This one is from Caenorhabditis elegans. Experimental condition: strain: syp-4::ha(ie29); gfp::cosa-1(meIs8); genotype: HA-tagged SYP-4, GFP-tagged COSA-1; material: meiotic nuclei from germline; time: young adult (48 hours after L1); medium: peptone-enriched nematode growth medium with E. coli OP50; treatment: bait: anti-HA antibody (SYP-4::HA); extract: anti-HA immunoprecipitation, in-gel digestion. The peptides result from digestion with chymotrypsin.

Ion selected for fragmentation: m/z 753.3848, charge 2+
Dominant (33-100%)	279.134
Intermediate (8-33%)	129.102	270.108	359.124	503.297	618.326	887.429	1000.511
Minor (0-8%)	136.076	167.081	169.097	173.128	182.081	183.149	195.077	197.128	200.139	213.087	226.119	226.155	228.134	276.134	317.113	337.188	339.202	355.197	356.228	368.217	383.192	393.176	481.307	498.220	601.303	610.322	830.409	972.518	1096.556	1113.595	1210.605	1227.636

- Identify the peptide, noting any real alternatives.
  KNIFDPN[+0.9840]GILNPY
Estimated probability: 0.98

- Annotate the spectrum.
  {"y(1)": 182.081, "y(2)": 279.134, "y(3)": 393.176, "b(3)": 356.228, "b(4)": 503.297, "b(5)": 618.326, "b(7)": 830.409, "b(8)": 887.429, "b(9)": 1000.511, "b(10)": 1113.595, "b(11)": 1227.636, "b(2)-NH3": 226.119, "b(3)-NH3": 339.202, "b(5)-NH3": 601.303, "b(10)-NH3": 1096.556, "b(11)-NH3": 1210.605, "a(9)": 972.518, "NI-CO internal": 200.139, "DP internal": 213.087, "NI internal": 228.134, "PN[+0.9840]G internal": 270.108, "PN[+0.9840]GI internal": 383.192, "PN[+0.9840]GILN internal": 610.322, "imm Y": 136.076}

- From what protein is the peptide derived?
  D-2-hydroxyglutarate dehydrogenase, mitochondrial (dhgd-1, G5EE46), residues 472 to 484.

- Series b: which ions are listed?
  b3, b4, b5, b7, b8, b9, b10 and b11.

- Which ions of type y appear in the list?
  y1, y2 and y3.

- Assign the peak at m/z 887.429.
  The peak at m/z 887.429 is assigned to b(8), which represents the first 8 residues (KNIFDPNG), charge 1+.